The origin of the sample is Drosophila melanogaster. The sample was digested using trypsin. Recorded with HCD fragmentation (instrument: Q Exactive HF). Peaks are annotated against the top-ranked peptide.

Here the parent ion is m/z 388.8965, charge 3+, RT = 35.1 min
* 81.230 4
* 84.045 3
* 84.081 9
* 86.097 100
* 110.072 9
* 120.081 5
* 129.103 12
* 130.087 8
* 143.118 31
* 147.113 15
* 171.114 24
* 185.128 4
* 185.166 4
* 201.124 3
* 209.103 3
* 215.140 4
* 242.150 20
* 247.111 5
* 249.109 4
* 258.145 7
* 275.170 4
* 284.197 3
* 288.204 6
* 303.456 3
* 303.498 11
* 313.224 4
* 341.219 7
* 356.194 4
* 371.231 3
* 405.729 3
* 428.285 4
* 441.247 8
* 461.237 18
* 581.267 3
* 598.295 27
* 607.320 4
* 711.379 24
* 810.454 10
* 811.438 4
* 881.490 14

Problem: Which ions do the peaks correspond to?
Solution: 147.113 is y1 +K | 275.170 is y2 +Q | 461.237 is y4 +GE | 598.295 is y5 +H | 711.379 is y6 +I | 356.194 is y6^2 | 810.454 is y7 +V | 405.729 is y7^2 | 881.490 is y8 +A | 441.247 is y8^2 | 171.114 is b2 +LG | 284.197 is b3 +L | 129.103 is y1-H2O | 130.087 is y1-NH3 | 258.145 is y2-NH3 | 581.267 is y5-NH3 | 143.118 is a2 | 185.128 is internal LA | 242.150 is internal GLA | 341.219 is internal GLAV | 84.045 is imm(E-H2O) | 84.081 is imm(K-NH3) | 86.097 is imm(L/I) | 110.072 is imm(H)

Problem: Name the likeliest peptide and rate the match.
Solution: LGLAVIHGEQK (confidence 99%)

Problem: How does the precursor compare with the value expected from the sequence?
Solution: Expected m/z 388.8960; deviation +1.2 ppm.

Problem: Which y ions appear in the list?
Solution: y1, y2, y4, y5, y6, y7 and y8.

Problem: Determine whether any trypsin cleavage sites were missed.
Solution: It has none.

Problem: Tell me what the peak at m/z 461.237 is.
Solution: The peak at m/z 461.237 is assigned to y4, which represents the last 4 residues (GEQK), charge 1+.